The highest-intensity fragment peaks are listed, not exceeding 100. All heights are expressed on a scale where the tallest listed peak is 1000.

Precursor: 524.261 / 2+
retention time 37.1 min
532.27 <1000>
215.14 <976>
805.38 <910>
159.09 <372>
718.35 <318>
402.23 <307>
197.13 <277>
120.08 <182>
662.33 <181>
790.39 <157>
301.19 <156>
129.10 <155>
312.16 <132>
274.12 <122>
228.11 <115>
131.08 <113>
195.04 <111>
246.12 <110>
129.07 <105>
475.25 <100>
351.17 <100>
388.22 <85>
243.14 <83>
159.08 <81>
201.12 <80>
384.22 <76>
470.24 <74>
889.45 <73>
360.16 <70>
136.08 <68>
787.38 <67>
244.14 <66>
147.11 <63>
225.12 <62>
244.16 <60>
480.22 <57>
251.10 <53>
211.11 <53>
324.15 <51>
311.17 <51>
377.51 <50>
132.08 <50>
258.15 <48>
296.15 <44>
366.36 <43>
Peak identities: 147.11 y1 | 244.16 y2 | 301.19 y3 | 388.22 y4 | 475.25 y5 | 532.27 y6 | 718.35 y7 | 805.38 y8 | 243.14 b2 | 129.10 y1-H2O | 351.17 y7-NH3²⁺ | 787.38 y8-H2O | 225.12 b2-H2O | 312.16 b3-H2O | 215.14 a2 | 201.12 internal-IS | 246.12 internal-SW-CO | 274.12 internal-SW | 159.09 imm(W)
Top candidate: EISWGSSGPK (99%)
Monoisotopic mass: 1046.5033 Da
Cleavages seen: 8 of 9
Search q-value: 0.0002
Source protein: Beta-hexosaminidase (AO090005000639, Q2URY6)
Probably mixed in: SAVQSDVWR [z=2] - 159.08 b2 | 258.15 b3 | 662.33 y5 | 790.39 y6 | 889.45 y7

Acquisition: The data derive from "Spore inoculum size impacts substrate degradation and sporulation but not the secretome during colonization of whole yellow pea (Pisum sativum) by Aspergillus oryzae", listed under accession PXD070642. Organisms in this study: Lathyrus oleraceus and Aspergillus oryzae RIB40. Sample details: material: aqueous extract of colonized pea; time: 7 days; medium: whole yellow pea (solid-state fermentation). The proteins underwent trypsin digestion. The instrument used was Orbitrap Exploris 480.